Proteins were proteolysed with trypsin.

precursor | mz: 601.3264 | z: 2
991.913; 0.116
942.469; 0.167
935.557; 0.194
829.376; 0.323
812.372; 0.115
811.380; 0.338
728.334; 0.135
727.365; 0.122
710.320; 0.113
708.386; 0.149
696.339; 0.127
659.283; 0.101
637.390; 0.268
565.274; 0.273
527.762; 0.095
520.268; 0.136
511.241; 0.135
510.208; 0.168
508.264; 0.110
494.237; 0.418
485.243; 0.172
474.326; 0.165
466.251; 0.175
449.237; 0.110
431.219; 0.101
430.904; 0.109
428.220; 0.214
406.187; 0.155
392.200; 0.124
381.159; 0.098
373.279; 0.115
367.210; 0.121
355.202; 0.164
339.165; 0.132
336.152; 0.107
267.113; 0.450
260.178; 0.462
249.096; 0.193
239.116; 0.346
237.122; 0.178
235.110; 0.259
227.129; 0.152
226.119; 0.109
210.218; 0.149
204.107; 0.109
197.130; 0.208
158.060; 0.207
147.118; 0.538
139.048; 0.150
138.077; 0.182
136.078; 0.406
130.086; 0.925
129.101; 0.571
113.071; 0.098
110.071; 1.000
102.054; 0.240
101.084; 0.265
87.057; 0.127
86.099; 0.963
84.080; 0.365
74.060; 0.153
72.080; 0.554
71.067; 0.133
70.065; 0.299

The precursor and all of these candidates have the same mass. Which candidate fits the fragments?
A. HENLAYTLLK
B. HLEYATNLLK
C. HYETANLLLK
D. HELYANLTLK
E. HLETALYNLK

A, that is, HENLAYTLLK. Matches (b and y ions) = 12 for A, 4 for B, 4 for C, 6 for D and 2 for E.

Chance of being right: 0.90
Fragment ions: 74.060 imm T, 84.080 imm K-NH3, 86.099 imm L/I, 87.057 imm N, 102.054 imm E, 110.071 imm H, 129.101 y1-H2O+, 130.086 y1-NH3+, 136.078 imm Y, 147.118 y1+, 235.110 internal-AY, 239.116 a2+, 249.096 b2-H2O+, 267.113 b2+, 336.152 internal-AYT, 373.279 y3+, 381.159 b3+, 406.187 b7-H2O++, 428.220 internal-ENLA, 449.237 internal-LAYT, 474.326 y4+, 494.237 b4+, 565.274 b5+, 637.390 y5+, 710.320 b6-H2O+, 728.334 b6+, 811.380 b7-H2O+, 812.372 b7-NH3+, 829.376 b7+, 935.557 y8+, 942.469 b8+